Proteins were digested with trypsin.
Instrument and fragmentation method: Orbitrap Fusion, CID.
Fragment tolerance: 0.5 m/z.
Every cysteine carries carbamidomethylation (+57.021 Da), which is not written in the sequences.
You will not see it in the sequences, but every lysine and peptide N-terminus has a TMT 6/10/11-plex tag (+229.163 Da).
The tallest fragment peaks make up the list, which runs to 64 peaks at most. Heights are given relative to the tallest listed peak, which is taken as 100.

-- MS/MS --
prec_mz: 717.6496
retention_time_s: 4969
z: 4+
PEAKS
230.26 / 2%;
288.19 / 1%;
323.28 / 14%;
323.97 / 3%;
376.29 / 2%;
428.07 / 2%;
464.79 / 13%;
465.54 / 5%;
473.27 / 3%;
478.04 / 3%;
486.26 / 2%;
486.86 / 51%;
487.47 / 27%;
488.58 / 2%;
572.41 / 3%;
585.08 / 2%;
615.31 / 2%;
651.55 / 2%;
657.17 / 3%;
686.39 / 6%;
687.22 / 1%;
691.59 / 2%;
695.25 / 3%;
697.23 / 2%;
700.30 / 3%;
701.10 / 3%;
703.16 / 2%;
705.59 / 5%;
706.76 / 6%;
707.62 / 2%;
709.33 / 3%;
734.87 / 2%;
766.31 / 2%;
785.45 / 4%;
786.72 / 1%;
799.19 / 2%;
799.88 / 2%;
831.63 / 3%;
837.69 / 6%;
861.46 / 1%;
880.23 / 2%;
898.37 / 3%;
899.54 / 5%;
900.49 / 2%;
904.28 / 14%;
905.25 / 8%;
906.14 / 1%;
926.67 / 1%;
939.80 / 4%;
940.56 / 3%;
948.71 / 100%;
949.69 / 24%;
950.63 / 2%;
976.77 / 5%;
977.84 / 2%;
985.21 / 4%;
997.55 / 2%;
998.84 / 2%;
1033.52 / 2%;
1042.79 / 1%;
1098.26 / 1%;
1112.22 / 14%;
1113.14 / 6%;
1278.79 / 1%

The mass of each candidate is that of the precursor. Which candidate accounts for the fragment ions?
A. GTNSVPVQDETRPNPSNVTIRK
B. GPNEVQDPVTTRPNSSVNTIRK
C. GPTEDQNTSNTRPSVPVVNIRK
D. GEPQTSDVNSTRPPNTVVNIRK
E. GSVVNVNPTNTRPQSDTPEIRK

GSVVNVNPTNTRPQSDTPEIRK, listed as E. Series b and y, matched ions: 8 for A, 6 for B, 8 for C, 9 for D and 21 for E.

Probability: 99%
What each peak is: 376.29 y(1)+, 323.28 y(3)++, 486.86 y(6)++, 985.21 y(15)++, 473.27 b(3)+, 572.41 b(4)+, 686.39 b(5)+, 785.45 b(6)+, 899.54 b(7)+, 734.87 b(12)++, 948.71 b(16)++, 1112.22 b(19)++, 687.22 b(5)+ M+1, 900.49 b(7)+ M+1